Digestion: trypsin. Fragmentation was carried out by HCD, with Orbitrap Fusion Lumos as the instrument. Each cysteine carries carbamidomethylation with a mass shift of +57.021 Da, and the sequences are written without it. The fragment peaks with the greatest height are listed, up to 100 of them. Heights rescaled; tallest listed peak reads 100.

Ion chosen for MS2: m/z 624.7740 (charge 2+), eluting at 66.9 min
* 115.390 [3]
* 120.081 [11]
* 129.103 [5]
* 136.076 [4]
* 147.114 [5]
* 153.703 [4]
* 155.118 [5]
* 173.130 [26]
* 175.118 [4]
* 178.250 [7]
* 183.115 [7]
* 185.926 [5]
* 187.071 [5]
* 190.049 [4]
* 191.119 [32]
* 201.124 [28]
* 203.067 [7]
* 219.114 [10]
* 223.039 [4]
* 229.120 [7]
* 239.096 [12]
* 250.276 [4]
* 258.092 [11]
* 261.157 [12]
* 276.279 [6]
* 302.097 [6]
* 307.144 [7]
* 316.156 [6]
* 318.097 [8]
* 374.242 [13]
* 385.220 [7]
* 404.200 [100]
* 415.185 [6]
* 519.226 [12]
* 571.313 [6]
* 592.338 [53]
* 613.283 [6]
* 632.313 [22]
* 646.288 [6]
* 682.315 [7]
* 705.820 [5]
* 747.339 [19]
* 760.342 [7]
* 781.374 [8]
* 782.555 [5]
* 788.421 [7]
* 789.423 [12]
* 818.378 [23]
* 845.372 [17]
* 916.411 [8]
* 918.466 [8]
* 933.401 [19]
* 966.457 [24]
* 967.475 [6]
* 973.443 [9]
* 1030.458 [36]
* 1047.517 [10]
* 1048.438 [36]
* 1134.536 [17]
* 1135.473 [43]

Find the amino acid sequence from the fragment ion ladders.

The 2+ precursor at m/z 624.7740 corresponds to a neutral mass of 1247.533 Da.

y-ion series, C-terminus onward, starting at 19.018 (water plus a proton):
y1 147.114: +128.096 = K
y2 307.144: +160.030 = C(+57.02)
y3 404.200: +97.056 = P
y4 519.226: +115.026 = D
y5 632.313: +113.087 = L/I
y6 747.339: +115.026 = D
y7 818.378: +71.039 = A
y8 933.401: +115.023 = D
y9 1048.438: +115.037 = D
y10 1135.473: +87.035 = S
Step from the final y ion to the whole peptide (MH+): 113.07 = L/I

The b series is read from the N-terminus and starts from a proton (1.007):
b2 201.124: +200.117 = maybe L/I + S, or T + V; order not shown
b3 316.156: +115.032 = D

Result: LSDDADLDPCK, 1247.534 Da (calculated). These steps cannot tell L from I.

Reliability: 99%
Explained peaks: 404.200 (y(3)); 1135.473 (y(10)); 1048.438 (y(9)); 201.124 (b(2)); 173.130 (a(2)); 818.378 (y(7)); 632.313 (y(5)); 747.339 (y(6)); 933.401 (y(8)); 519.226 (y(4)); 258.092 (internal-PC); 318.097 (internal-SDD); 307.144 (y(2)); 203.067 (internal-SD); 183.115 (b(2)-18); 229.120 (internal-DL); 316.156 (b(3)); 415.185 (internal-DADL); 147.114 (y(1)); 129.103 (y(1)-18); 187.071 (internal-DA)